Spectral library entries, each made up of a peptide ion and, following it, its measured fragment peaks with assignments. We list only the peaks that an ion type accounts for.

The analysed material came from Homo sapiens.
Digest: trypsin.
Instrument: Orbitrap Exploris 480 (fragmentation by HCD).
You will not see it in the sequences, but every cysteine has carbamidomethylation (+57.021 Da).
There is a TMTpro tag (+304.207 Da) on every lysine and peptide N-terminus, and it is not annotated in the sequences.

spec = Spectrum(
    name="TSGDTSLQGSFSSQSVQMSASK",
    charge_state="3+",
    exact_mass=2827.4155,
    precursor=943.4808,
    data=[(120.08,5907,"F immonium"),(159.11,979,"int SV-CO"),(186.09,855,"int QG"),(187.11,819,"int SV"),(198.09,1406,"int SQ-H2O"),(207.11,1107,"int SF-CO"),(216.10,1909,"int SQ"),(228.13,1013,"int VQ"),(235.11,1485,"int SF"),(242.15,895,"int LQ"),(260.11,647,"int QM"),(285.12,1731,"int SSQ-H2O"),(297.16,760,"int QSV-H2O"),(303.13,1229,"int SSQ"),(305.21,1976,"tag ion"),(315.17,1149,"int QSV"),(379.16,614,"int GSFS"),(406.26,2276,"b1"),(451.32,6056,"y1"),(469.26,638,"y6-H2O++"),(493.29,1119,"b2"),(538.35,10000,"y2"),(550.32,709,"b3"),(609.39,5065,"y3"),(665.34,5584,"b4"),(678.41,669,"y4-H2O"),(696.42,9971,"y4"),(766.39,4002,"b5"),(825.43,1022,"a6"),(827.46,5340,"y5"),(835.41,4598,"b6-H2O"),(853.42,8633,"b6"),(937.51,1009,"y6-H2O"),(948.50,2151,"b7-H2O"),(955.52,3612,"y6"),(966.51,7124,"b7"),(1054.59,985,"y7"),(1066.57,780,"a8"),(1094.57,5029,"b8"),(1141.62,1144,"y8"),(1151.59,1695,"b9"),(1220.61,1552,"b10-H2O"),(1221.61,1586,"b10-H2O M+1"),(1238.62,1918,"b10"),(1367.68,759,"b11-H2O"),(1385.69,630,"b11"),(1386.69,782,"b11 M+1")]
)
Estimated confidence: 0.99

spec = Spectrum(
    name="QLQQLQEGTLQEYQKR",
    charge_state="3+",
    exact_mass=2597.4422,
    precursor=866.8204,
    data=[(112.09,1451,"R-NH3 immonium"),(136.08,3004,"Y immonium"),(175.12,7898,"y1"),(305.21,10000,"tag ion"),(370.21,1539,"int LQQ"),(405.28,2112,"a1"),(433.27,9129,"b1"),(546.36,6441,"b2"),(674.41,4098,"b3"),(713.90,2025,"y9++"),(802.47,3985,"b4"),(833.45,1700,"y11-H2O++"),(915.56,2052,"b5"),(1155.64,2328,"y6"),(1426.80,2418,"y9"),(1555.84,2949,"y10"),(1683.89,2471,"y11")]
)
Estimated confidence: 0.99

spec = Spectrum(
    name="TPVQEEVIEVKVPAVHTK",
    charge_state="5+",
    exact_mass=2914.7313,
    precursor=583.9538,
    data=[(110.07,4618,"H immonium"),(169.10,1038,"int PA"),(201.12,741,"int EV-CO"),(215.14,777,"int IE-CO"),(229.12,714,"int EV"),(240.10,621,"int QE-H2O"),(241.08,1737,"int EE-H2O"),(243.13,1417,"int IE"),(258.11,1143,"int QE"),(259.09,1385,"int EE"),(305.21,2668,"tag ion"),(336.21,1049,"y3-H2O++"),(345.22,1237,"y3++"),(406.26,10000,"b1"),(451.32,5154,"y1"),(469.79,1028,"y6-H2O++"),(478.80,1533,"y6++"),(532.38,1621,"int VK"),(552.37,3499,"y2"),(574.39,1711,"a3"),(602.38,5486,"b3"),(610.39,662,"y11+++"),(631.45,672,"int VKV"),(643.41,563,"y12+++"),(661.42,2112,"int EVK"),(689.43,2552,"y3"),(730.44,1324,"b4"),(760.49,800,"int EVKV"),(774.51,855,"int IEVK"),(956.58,2904,"y6")]
)
Estimated confidence: 0.99

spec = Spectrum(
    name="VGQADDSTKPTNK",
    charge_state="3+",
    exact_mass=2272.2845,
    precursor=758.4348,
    data=[(305.21,5669,"tag ion"),(376.29,2797,"a1"),(404.28,4736,"b1"),(451.32,2250,"y1"),(461.30,1102,"b2"),(561.37,620,"a3"),(565.36,1930,"y2"),(589.36,2172,"b3"),(598.39,623,"y5++"),(621.39,622,"int STK"),(660.40,738,"b4"),(666.41,976,"y3"),(692.43,1412,"y7++"),(745.45,551,"y4-H2O"),(749.94,517,"y8++"),(755.92,1679,"b9++"),(763.46,10000,"y4"),(775.43,1985,"b5"),(890.45,2889,"b6"),(935.51,800,"y12++"),(977.49,963,"b7"),(1078.54,1018,"b8")]
)
Estimated confidence: 0.99

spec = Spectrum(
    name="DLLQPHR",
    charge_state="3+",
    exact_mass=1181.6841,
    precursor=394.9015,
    data=[(110.07,1848,"H immonium"),(112.09,304,"R-NH3 immonium"),(157.11,223,"y1-H2O"),(158.09,593,"y1-NH3"),(175.12,4871,"y1"),(205.12,732,"y3++"),(207.12,304,"int PH-CO"),(235.12,1355,"int PH"),(260.63,306,"y4-NH3++"),(294.17,154,"y2-H2O"),(295.15,1050,"y2-NH3"),(305.21,960,"tag ion"),(312.18,1353,"y2"),(363.18,190,"int QPH"),(391.22,237,"y3-H2O"),(392.20,636,"y3-NH3"),(409.23,5317,"y3"),(420.24,10000,"b1"),(505.33,1493,"a2"),(519.28,436,"y4-H2O"),(520.26,1602,"y4-NH3"),(533.33,6636,"b2"),(537.29,781,"y4"),(618.41,651,"a3"),(646.41,1409,"b3"),(650.37,220,"y5")]
)
Estimated confidence: 0.99

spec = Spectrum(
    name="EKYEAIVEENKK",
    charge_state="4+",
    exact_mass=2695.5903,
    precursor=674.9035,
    data=[(136.08,3224,"Y immonium"),(305.21,6138,"tag ion"),(406.26,821,"a1"),(434.26,2407,"b1"),(451.32,10000,"y1"),(563.86,779,"y4++"),(579.83,2449,"b4++"),(615.35,3090,"b5++"),(671.90,2063,"b6++")]
)
Estimated confidence: 0.98